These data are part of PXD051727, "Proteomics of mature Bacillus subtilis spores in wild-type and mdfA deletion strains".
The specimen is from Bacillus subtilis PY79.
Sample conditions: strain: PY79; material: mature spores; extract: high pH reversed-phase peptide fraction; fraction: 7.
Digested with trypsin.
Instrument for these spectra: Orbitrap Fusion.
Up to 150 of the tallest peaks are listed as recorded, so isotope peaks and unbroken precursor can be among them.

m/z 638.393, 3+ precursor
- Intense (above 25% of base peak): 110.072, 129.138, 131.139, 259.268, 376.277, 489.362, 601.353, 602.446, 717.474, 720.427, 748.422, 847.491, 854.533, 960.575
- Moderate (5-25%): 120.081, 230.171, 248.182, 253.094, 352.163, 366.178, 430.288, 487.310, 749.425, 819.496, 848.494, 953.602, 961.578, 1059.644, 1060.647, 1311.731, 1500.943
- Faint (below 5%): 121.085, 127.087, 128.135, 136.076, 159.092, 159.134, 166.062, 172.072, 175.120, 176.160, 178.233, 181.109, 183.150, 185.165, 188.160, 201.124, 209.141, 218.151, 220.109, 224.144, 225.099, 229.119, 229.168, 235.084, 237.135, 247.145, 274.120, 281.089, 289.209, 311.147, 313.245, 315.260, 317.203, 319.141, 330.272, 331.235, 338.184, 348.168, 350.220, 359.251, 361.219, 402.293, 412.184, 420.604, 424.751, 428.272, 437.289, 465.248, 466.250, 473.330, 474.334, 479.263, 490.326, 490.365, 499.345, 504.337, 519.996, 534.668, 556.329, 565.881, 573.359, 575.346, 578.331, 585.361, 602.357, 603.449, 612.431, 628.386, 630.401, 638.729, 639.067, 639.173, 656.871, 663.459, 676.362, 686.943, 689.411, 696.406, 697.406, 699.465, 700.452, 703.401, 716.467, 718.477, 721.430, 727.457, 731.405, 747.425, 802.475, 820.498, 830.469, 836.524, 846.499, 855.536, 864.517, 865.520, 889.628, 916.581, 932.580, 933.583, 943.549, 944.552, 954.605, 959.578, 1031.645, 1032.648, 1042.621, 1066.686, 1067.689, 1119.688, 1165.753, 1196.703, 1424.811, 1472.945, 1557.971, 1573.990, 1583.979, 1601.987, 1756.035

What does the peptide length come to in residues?
The peptide is 13 residues long.

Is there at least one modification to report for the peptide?
Yes, the peptide is modified: a TMT 6/10/11-plex tag on the N-terminus and a TMT 6/10/11-plex tag on K13.

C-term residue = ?
K = lysine.

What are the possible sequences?
(tmt)-SLGNFVLVHDIIK(tmt) (99%)

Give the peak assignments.
b5+ (748.422), b6+ (847.491), b4+ (601.353), y4+ (717.474), b7+ (960.575), y5+ (854.533), y3+ (602.446), y1+ (376.277), y2+ (489.362), Imm-H (110.072), a5+ (720.427), reporter (129.138), reporter (131.139), Imm-F (120.081), tag ion (230.171), internal HD (253.094), b8+ (1059.644), b6+ 13C (848.494), a6+ (819.496), b7+ 13C (961.578), b10+ (1311.731), b5+ 13C (749.425), y6+ (953.602), b3+ (487.310), b8+ 13C (1060.647), b2+ (430.288), internal HDI (366.178), internal VHD (352.163), y7+ (1066.686), b1+ (317.203), y5+ 13C (855.536), a7+ (932.580), internal VH (237.135), y4+ 13C (718.477), a4+ (573.359), y5-H2O+ (836.524), internal LVHD (465.248), y3+ 13C (603.449), a5+ 13C (721.430), b6-NH3+ (830.469), b4+ 13C (602.357), internal HDII (479.263), y6+ 13C (954.605), b7-NH3+ (943.549), b11+ (1424.811), b9+ (1196.703), y4-NH3+ (700.452), a8+ (1031.645), internal VH-CO (209.141), a7+ 13C (933.583), y2+ 13C (490.365), y7+ 13C (1067.689), a8+ 13C (1032.648), internal LVH (350.220), a6+ 13C (820.498), internal DI-CO (201.124), a1+ (289.209), a2+ (402.293), y4-H2O+ (699.465), y1-NH3+ (359.251), Imm-F 13C (121.085), internal GNF (319.141), internal LVHD 13C (466.250), internal GN (172.072), b8-NH3+ (1042.621), internal DI (229.119), internal FV (247.145), y8+ (1165.753), reporter (128.135), b7-NH3+ 13C (944.552), internal HD-CO (225.099)

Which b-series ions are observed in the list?
b1, b2, b3, b4, b5, b6, b7, b8, b9, b10 and b11.